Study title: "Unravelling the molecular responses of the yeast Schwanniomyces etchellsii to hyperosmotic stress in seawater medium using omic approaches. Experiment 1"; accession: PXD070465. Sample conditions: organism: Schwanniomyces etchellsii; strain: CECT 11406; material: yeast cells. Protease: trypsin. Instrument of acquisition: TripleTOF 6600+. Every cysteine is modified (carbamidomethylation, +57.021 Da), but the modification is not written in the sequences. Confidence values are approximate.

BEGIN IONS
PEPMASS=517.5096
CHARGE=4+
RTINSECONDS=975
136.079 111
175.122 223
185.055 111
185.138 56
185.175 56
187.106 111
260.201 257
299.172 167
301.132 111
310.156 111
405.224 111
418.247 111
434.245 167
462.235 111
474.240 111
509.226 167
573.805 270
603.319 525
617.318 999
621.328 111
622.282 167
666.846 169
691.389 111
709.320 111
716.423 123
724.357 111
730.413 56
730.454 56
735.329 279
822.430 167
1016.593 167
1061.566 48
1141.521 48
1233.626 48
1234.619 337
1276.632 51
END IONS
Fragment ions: 175.122 is y1 | 187.106 is internal-VS | 299.172 is b3 | 301.132 is internal-HY | 462.235 is b4 | 573.805 is y9++ | 617.318 is y10++ | 666.846 is y11++ | 716.423 is y5 | 724.357 is y12++ | 735.329 is b7 | 1233.626 is y10
Likeliest peptide: VQAYASDVSDDSLIHYKR
Confidence in the match: 90%
Formula: C90H139N25O31
Precursor error: +1.2 ppm
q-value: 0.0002
Residues the ladder does not order: V1-A3, A5-S6, D10-L13, I14-K17